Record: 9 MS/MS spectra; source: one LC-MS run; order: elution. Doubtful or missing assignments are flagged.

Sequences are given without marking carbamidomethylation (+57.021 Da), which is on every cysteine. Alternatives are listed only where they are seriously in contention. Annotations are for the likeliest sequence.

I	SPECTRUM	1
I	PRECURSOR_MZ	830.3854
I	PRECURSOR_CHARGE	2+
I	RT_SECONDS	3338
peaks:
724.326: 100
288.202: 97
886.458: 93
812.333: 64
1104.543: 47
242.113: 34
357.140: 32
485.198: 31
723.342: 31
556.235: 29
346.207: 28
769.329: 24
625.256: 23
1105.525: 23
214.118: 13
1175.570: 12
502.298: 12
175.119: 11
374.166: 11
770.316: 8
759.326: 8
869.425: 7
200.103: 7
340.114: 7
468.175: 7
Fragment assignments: [(346.207, "y3 +AQK"), (886.458, "y8"), (1104.543, "y10 +SM"), (1175.570, "y11 +A"), (242.113, "b2 +[Delta:H(2)C(2)]-NT"), (357.140, "b3 +D"), (485.198, "b4 +Q"), (556.235, "b5 +A"), (340.114, "b3-17"), (468.175, "b4-17"), (625.256, "b6-18"), (214.118, "a2"), (200.103, "internal QA")]
First choice: [Delta:H(2)C(2)]-NTDQASMPENTVAQK (speculative)

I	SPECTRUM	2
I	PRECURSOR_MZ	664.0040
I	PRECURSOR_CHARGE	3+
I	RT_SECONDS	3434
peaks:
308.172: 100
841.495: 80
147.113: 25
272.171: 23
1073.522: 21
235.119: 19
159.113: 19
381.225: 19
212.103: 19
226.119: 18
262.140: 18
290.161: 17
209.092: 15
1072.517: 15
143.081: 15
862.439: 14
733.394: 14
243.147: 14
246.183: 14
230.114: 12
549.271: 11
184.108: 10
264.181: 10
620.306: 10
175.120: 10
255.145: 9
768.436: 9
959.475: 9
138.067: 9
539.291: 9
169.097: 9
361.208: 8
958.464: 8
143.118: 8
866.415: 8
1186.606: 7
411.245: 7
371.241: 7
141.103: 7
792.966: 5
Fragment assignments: [(147.113, "y1 +K"), (246.183, "y2 +V"), (549.271, "y4 +CE[Methyl]"), (620.306, "y5 +A"), (733.394, "y6 +L"), (862.439, "y7 +E"), (243.147, "b2 +NK"), (226.119, "b2-17")]
First choice: NKQGLETDNKELACE[Methyl]VK (tentative)

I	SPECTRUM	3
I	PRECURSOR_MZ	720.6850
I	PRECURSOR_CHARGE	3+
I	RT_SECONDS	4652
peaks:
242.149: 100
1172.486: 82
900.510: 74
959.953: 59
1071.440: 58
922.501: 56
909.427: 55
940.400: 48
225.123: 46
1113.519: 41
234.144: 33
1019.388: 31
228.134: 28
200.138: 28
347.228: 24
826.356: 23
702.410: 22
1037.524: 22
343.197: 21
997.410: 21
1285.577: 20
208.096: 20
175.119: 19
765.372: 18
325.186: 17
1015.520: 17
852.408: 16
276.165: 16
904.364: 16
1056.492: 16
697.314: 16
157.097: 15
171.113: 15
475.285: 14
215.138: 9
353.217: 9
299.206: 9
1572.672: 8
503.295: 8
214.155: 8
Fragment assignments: [(234.144, "y2 +SK"), (347.228, "y3 +L"), (475.285, "y4 +Q"), (702.410, "y6 +NI"), (900.510, "y8 +PT"), (909.427, "y16^2+"), (959.953, "y17^2+ +T"), (242.149, "b2 +LQ"), (343.197, "b3 +T"), (1572.672, "b14"), (225.123, "b2-17"), (325.186, "b3-18"), (214.155, "a2"), (200.138, "internal NI-28"), (228.134, "internal NI")]
First choice: LQTASDESYKDPTNIQLSK plus a sodium ion in place of a proton (+21.982 Da), site not determined (tentative)

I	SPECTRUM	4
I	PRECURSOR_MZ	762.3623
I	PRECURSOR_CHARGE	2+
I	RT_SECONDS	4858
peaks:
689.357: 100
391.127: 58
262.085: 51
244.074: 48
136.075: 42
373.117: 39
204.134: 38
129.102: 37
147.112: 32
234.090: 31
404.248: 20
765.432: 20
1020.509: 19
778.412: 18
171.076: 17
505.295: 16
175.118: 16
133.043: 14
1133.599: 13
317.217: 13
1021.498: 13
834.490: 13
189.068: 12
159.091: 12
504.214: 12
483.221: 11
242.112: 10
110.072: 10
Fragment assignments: [(147.112, "y1 +K"), (204.134, "y2 +G"), (317.217, "y3 +L"), (404.248, "y4 +S"), (505.295, "y5 +T"), (778.412, "y7 +AW[Oxidation]"), (1020.509, "y9 +NQ"), (1133.599, "y10 +L"), (262.085, "b2 +CT"), (391.127, "b3 +E"), (504.214, "b4 +L"), (129.102, "y1-18"), (689.357, "y6-18"), (244.074, "b2-18"), (373.117, "b3-18"), (133.043, "a1"), (234.090, "a2"), (159.091, "Imm-W")]
First choice: CTELNQAW[Oxidation]TSLGK (fair)

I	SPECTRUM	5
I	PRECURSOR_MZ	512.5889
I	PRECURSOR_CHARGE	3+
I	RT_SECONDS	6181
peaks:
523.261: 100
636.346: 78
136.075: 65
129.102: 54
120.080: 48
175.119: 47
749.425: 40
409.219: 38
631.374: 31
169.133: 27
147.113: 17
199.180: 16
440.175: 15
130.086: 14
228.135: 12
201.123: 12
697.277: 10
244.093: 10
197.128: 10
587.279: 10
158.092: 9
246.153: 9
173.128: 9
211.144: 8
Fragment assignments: [(175.119, "y1 +R"), (246.153, "y2 +A"), (409.219, "y3 +Y"), (523.261, "y4 +N"), (636.346, "y5 +L"), (749.425, "y6 +L"), (244.093, "b2 +EN"), (158.092, "y1-17"), (440.175, "b4-18"), (697.277, "b6-18"), (228.135, "internal LN"), (136.075, "Imm-Y")]
First choice: ENVDQEALLNYAR via the M+1 peak (firm)
Calculated monoisotopic mass: 1533.7423 Da
Cleavages seen: 7 of 12

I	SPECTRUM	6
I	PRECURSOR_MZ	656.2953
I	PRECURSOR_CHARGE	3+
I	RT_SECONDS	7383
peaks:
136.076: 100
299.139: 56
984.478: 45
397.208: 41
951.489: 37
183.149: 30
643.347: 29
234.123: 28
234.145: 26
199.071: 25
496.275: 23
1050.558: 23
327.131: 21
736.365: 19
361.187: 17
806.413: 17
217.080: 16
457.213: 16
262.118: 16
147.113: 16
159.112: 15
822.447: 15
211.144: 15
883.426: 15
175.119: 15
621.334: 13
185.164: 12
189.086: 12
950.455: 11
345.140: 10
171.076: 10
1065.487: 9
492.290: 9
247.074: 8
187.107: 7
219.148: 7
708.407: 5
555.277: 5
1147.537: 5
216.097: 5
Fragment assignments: [(147.113, "y1 +K"), (234.145, "y2 +S"), (397.208, "y3 +Y"), (496.275, "y4 +V"), (643.347, "y5 +F"), (806.413, "y6 +Y"), (950.455, "y8 +GS"), (1065.487, "y9 +D"), (217.080, "b2 +N[Deamidated]T"), (345.140, "b3 +Q"), (555.277, "b5 +PI"), (199.071, "b2-18"), (327.131, "b3-18"), (189.086, "a2"), (183.149, "internal PI-28"), (211.144, "internal PI"), (247.074, "internal MD"), (457.213, "internal PIMD"), (136.076, "Imm-Y")]
First choice: N[Deamidated]TQPIMDTDGSYFVYSK (good); alternatively NTQ[Deamidated]PIMDTDGSYFVYSK (speculative)
Calculated monoisotopic mass: 1965.8666 Da
Cleavages seen: 11 of 16

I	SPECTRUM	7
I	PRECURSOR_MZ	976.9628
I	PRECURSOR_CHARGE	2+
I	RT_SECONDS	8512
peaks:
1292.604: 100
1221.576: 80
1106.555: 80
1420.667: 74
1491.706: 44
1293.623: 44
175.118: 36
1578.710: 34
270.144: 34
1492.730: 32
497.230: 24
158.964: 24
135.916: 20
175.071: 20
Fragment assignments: [(175.118, "y1 +R"), (1106.555, "y9"), (1221.576, "y10 +D"), (1292.604, "y11 +A"), (1420.667, "y12 +Q"), (1491.706, "y13 +A"), (1578.710, "y14 +S"), (175.071, "b2 +SS"), (270.144, "b3-18")]
First choice: SSLSSAQADFN[Deamidated]QLAELDR (speculative); alternatively SSLSSAQADFNQ[Deamidated]LAELDR (speculative)

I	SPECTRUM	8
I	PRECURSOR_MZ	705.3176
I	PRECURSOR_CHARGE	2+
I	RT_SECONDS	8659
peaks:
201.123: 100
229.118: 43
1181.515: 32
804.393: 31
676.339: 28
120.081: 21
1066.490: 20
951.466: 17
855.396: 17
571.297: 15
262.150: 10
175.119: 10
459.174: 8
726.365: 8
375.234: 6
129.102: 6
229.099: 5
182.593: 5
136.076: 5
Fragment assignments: [(175.119, "y1 +R"), (262.150, "y2 +S"), (375.234, "y3 +L"), (676.339, "y5 +S[Formyl]W"), (804.393, "y6 +Q"), (951.466, "y7 +F"), (1066.490, "y8 +D"), (1181.515, "y9 +D"), (229.118, "b2 +DL"), (459.174, "b4 +DD"), (201.123, "a2"), (120.081, "Imm-F")]
First choice: DLDDFQS[Formyl]WLSR (good)
Calculated monoisotopic mass: 1408.6259 Da
Cleavages seen: 8 of 10

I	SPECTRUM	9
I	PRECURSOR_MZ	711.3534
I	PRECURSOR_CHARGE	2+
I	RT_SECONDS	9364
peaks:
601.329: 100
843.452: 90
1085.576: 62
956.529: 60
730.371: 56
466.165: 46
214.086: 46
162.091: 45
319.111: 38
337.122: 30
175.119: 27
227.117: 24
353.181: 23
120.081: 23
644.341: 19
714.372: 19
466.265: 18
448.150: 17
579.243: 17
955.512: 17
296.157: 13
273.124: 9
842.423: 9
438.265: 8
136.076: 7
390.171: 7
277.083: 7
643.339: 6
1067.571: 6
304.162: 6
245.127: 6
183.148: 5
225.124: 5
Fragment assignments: [(175.119, "y1 +R"), (304.162, "y2 +E"), (601.329, "y5 +PLS"), (730.371, "y6 +E"), (843.452, "y7 +L"), (956.529, "y8 +L"), (1085.576, "y9 +E"), (337.122, "b2 +[Acetyl]-FM[Oxidation]"), (466.165, "b3 +E"), (579.243, "b4 +L"), (1067.571, "y9-18"), (273.124, "b2-64"), (319.111, "b2-18"), (448.150, "b3-18"), (162.091, "a1"), (277.083, "internal M[Oxidation]E"), (390.171, "internal M[Oxidation]EL"), (120.081, "Imm-F")]
First choice: [Acetyl]-FM[Oxidation]ELLEPLSER (good)
Calculated monoisotopic mass: 1420.6908 Da
Cleavages seen: 7 of 10

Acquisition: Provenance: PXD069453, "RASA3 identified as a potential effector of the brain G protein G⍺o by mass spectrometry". Biological source: Mus musculus. Recorded for this sample: material: whole brain lysate immunoprecipitate; treatment: control IgG IP; extract: gel plug in-gel tryptic digest. The digesting enzyme was trypsin. Instrument used: Q Exactive Plus.